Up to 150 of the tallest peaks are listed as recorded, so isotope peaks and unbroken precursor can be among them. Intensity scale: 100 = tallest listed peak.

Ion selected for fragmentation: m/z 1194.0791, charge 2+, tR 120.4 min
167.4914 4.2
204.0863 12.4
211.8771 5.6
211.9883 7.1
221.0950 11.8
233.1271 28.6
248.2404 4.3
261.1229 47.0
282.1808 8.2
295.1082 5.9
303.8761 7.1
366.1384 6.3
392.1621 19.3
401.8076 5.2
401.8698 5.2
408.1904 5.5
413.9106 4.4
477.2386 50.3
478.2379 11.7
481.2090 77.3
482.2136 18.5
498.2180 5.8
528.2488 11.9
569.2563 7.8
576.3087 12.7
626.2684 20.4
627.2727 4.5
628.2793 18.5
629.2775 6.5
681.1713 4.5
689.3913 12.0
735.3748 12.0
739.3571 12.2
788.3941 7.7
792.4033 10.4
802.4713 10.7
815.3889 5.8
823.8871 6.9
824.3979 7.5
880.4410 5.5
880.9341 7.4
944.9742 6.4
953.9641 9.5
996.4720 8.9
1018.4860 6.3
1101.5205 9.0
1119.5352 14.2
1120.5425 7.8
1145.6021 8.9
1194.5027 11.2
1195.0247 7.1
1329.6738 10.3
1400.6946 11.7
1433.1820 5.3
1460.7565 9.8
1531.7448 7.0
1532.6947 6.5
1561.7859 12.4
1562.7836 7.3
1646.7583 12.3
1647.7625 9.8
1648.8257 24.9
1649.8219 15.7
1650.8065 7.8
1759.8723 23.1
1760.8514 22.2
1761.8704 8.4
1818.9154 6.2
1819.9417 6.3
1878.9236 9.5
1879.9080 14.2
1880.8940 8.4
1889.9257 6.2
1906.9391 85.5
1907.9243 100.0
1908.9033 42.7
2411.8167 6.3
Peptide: GQLEGHLGPETPLAMDLFPYMA
Match confidence: 0.99
Molecular formula: C108H163N25O32S2
Calculated monoisotopic mass: 2386.1337 Da
Matched intensity: 48%
Backbone bonds with an ion: 12 of 21
Source protein: Alkaline phosphatase (Alpi, F8VPQ6)
Neutral mass: 2386.144 Da
Cleavage: one end was not made by the enzyme
Peak identities:
ion	m/z
y2	221.0950
PY-CO internal	233.1271
PY internal	261.1229
PLA internal	282.1808
YM internal	295.1082
PYM internal	392.1621
FPY internal	408.1904
y4	481.2090
y4 isotope	482.2136
PLAMD internal	528.2488
y5	628.2793
y5 isotope	629.2775
b7	735.3748
b8	792.4033
b16-NH3++	815.3889
b16++	823.8871
b17++	880.4410
b18-H2O++	944.9742
b18++	953.9641
b10	1018.4860
y20++	1101.5205
b11	1119.5352
b11 isotope	1120.5425
b13	1329.6738
b14	1400.6946
b15	1531.7448
b16	1646.7583
b16 isotope	1647.7625
b17	1759.8723
a18	1878.9236
b18-NH3	1889.9257
b18	1906.9391

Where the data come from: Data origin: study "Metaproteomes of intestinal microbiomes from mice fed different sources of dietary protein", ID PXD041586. Sample conditions: strain: C57BL/6J; material: feces; treatment: 20% casein protein diet. Proteins were cut into peptides with trypsin. Instrument used: Q Exactive HF. Fragmentation used: HCD.